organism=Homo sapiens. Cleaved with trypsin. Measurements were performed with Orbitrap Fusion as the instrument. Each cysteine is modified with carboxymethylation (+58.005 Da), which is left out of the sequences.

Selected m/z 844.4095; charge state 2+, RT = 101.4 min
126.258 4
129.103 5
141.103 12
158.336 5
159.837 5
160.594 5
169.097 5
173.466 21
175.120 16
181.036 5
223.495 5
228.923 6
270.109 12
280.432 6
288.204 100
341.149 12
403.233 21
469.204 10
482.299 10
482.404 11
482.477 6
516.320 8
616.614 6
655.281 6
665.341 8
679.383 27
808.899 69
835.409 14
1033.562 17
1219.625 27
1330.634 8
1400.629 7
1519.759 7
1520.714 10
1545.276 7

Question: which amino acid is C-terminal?
Arginine [R].

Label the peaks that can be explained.
y1 = 175.120; y2 = 288.204; y3 = 403.233; y4 = 516.320; y5 = 679.383; y6 = 1033.562; y8 = 1219.625; y12(2+) = 808.899; b2 = 169.097; b4 = 341.149; b5 = 469.204; b7 = 655.281; b11 = 1400.629; y9-H2O(2+) = 665.341; a2 = 141.103; prec-H2O(2+) = 835.409; int. PGD = 270.109

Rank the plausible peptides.
APGDQGEK[+226.0776]YIDLR
Match confidence: 90%